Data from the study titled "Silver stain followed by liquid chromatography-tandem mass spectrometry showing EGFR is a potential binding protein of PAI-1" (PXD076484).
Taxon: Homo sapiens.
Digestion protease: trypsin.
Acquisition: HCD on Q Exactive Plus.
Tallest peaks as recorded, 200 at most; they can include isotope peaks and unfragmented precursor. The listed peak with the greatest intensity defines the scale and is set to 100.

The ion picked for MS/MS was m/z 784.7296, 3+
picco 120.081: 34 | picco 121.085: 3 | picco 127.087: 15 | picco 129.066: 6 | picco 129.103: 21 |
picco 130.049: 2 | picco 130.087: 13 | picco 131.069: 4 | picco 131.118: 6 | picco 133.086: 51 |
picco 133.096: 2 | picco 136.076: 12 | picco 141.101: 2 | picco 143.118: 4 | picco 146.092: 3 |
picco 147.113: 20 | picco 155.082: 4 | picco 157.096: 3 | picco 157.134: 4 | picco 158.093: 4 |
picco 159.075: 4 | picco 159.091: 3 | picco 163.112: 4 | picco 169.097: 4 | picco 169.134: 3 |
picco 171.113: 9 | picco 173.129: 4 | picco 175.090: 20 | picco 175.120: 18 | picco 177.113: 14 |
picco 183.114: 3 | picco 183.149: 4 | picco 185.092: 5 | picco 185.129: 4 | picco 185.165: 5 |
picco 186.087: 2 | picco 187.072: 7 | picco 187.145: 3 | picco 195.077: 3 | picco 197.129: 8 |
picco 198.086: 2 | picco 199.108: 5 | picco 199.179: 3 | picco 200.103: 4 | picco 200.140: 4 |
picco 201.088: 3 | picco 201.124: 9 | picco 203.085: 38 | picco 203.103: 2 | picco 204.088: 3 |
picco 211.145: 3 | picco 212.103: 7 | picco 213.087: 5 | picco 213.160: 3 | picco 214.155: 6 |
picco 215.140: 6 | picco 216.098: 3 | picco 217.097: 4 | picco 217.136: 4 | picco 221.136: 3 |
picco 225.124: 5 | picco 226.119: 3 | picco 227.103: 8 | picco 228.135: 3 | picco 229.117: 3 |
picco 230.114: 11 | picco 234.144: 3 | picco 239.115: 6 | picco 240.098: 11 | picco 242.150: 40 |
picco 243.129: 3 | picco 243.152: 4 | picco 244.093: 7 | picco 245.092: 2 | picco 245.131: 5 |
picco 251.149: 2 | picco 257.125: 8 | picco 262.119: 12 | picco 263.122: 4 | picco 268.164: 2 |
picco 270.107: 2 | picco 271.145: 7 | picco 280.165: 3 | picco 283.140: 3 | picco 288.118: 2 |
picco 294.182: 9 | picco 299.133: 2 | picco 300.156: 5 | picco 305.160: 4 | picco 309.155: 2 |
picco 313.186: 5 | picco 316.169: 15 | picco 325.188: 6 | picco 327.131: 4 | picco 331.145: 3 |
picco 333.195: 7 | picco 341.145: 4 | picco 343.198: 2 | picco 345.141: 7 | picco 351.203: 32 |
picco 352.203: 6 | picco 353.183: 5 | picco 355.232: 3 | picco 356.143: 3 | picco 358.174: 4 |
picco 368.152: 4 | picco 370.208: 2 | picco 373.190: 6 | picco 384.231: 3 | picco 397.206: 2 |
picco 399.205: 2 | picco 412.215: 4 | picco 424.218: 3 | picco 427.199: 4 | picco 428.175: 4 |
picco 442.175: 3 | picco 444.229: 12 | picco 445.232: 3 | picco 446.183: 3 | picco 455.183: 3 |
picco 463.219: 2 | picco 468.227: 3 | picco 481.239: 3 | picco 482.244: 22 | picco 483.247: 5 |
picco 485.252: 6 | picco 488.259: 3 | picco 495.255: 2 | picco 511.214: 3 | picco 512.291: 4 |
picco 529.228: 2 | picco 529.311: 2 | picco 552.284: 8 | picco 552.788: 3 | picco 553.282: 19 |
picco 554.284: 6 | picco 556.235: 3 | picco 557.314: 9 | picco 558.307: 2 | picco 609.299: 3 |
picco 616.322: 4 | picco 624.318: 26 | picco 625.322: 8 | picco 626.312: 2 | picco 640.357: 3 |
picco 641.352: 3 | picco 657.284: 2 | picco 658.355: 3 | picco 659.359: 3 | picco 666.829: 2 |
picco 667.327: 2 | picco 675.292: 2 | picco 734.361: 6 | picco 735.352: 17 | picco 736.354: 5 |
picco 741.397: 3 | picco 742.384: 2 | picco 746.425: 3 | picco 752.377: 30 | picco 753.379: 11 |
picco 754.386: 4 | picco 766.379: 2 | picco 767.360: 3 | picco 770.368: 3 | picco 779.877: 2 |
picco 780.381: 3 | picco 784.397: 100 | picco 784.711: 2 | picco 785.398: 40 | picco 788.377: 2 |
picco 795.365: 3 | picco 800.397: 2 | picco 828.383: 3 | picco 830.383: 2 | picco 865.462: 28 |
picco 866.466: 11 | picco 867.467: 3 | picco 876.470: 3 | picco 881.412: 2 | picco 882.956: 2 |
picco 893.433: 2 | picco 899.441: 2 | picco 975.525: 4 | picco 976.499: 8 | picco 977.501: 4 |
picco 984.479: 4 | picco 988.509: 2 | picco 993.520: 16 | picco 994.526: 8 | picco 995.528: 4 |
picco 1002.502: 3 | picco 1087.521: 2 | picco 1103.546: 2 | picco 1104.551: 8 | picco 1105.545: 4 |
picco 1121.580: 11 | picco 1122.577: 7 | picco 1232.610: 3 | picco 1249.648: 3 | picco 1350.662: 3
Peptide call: AMLQLTTGGETQQQIQAAMGFK [confident]
Elemental formula: C100H166N28O33S2
Mass error: +2.4 ppm
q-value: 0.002
Source protein: Plasminogen activator inhibitor 1 (SERPINE1, P05121)
Neutral mass: 2351.167 Da
Cleavage: one end was not made by the enzyme
Residues the ladder does not order: A1-M2, T7-E10
Ion assignments:
120.081	imm(F)
121.085	imm(F) iso1
129.103	y1-H2O
130.087	y1-NH3
147.113	y1
159.075	internal TG
175.090	a2
185.092	internal TT-H2O
187.072	internal GE
187.145	internal LT-CO
197.129	internal LT-H2O
198.086	internal TGG-H2O
200.103	internal QA
203.085	b2
203.103	internal TT
204.088	b2 iso1
212.103	internal TQ-H2O
214.155	internal LQ-CO
215.140	internal LT
216.098	internal TGG
217.136	internal ML-CO
230.114	internal TQ
242.150	internal LQ
243.152	internal LQ iso1
244.093	internal GGE
245.131	internal ML
257.125	internal QQ
270.107	internal GET-H2O
288.118	internal GET
294.182	y2
313.186	internal IQA
316.169	b3
325.188	internal QLT-H2O
331.145	internal AAMG
333.195	y3-H2O
343.198	internal QLT
345.141	internal TGGE
351.203	y3
355.232	internal LQL
358.174	internal TQQ
370.208	internal QQI
373.190	internal MLQ
427.199	b4-NH3
444.229	b4
445.232	b4 iso1
482.244	y4
483.247	y4 iso1
553.282	y5
554.284	y5 iso1
557.314	b5
624.318	y6
625.322	y6 iso1
658.355	b6
659.359	b6 iso1
735.352	y7-NH3
736.354	y7-NH3 iso1
741.397	b7-H2O
742.384	b7-NH3
752.377	y7
753.379	y7 iso1
754.386	y7 iso2
788.377	y15-H2O(2+)
865.462	y8
866.466	y8 iso1
867.467	y8 iso2
976.499	y9-NH3
977.501	y9-NH3 iso1
984.479	b10-H2O
993.520	y9
994.526	y9 iso1
995.528	y9 iso2
1002.502	b10
1103.546	b11
1104.551	y10-NH3
1105.545	y10-NH3 iso1
1121.580	y10
1122.577	y10 iso1
1232.610	y11-NH3
1249.648	y11